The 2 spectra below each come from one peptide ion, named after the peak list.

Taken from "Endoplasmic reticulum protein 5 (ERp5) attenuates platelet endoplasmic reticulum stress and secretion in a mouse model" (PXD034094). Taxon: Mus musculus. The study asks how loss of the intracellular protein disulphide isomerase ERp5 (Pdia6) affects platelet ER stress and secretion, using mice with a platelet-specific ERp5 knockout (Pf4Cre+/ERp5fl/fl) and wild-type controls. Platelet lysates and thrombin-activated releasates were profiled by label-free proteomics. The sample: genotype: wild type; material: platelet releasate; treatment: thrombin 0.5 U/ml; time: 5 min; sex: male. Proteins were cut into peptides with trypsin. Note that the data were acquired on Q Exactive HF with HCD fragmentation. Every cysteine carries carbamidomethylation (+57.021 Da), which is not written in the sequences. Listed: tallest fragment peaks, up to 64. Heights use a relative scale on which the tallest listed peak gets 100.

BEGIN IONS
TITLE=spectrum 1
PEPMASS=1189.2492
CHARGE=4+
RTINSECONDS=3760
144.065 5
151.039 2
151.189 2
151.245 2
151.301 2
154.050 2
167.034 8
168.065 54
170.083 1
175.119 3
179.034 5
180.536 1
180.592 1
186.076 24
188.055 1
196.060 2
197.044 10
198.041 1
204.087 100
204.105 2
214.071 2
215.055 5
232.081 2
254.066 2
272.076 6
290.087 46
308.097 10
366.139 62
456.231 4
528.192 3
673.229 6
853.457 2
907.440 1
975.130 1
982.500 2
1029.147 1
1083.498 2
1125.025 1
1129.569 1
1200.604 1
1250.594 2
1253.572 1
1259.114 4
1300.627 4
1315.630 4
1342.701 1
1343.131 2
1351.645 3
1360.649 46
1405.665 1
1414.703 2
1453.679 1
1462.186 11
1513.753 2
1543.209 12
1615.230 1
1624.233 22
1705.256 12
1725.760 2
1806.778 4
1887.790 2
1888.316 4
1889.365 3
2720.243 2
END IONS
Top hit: TLGISPFHEFADVVFTAN(HexNAc4Hex5NeuGc2)DSGHR
Conf.: 90%
Modified residues: an N-glycan of composition HexNAc4Hex5NeuGc2 on N18
Intensity explained: 81%
Cleavages seen: 8 of 22
Protein match: Transthyretin (Ttr, P07309)
Matched peaks:
144.07  HexNAc fragment
168.07  HexNAc-2H2O
175.12  y1
186.08  HexNAc-H2O
204.09  HexNAc
290.09  NeuGc-H2O
308.10  NeuGc
366.14  HexHexNAc
456.23  y4
528.19  Hex2HexNAc
853.46  b8
907.44  Y1³⁺
975.13  Y2³⁺
982.50  b9
1029.15  Y3³⁺
1129.57  b10
1200.60  b11
1259.11  Y0²⁺
1315.63  b12
1360.65  Y1²⁺
1414.70  b13
1462.19  Y2²⁺
1543.21  Y3²⁺
1624.23  Y4²⁺
1705.26  Y5²⁺

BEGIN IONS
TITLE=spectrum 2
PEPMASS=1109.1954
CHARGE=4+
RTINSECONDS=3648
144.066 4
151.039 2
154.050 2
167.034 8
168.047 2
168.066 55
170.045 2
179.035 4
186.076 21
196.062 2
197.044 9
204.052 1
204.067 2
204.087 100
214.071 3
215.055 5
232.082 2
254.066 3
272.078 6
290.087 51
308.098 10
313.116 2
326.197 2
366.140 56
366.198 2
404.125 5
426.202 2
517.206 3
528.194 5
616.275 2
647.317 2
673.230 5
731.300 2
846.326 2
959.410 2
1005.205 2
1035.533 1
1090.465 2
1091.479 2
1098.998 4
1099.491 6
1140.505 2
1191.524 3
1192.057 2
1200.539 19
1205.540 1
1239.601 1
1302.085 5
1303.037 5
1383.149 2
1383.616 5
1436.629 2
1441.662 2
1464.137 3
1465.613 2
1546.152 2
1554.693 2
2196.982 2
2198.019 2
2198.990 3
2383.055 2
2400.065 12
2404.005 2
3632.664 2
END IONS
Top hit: DQCIVDDITYNVN(HexNAc4Hex5NeuGc2)DTFHK
Conf.: 90%
Modified residues: an N-glycan of composition HexNAc4Hex5NeuGc2 on N13
Intensity explained: 75%
Cleavages seen: 8 of 17
Protein match: Fibronectin (Fn1, P11276)
Matched peaks:
144.07  HexNAc fragment
168.07  HexNAc-2H2O
186.08  HexNAc-H2O
204.09  HexNAc
290.09  NeuGc-H2O
308.10  NeuGc
366.14  HexHexNAc
404.13  b3
517.21  b4
528.19  Hex2HexNAc
616.28  b5
647.32  y5
731.30  b6
846.33  b7
959.41  b8
1099.00  Y0²⁺
1099.49  Y0²⁺ M+1
1200.54  Y1²⁺
1436.63  b12
2196.98  Y0
2400.07  Y1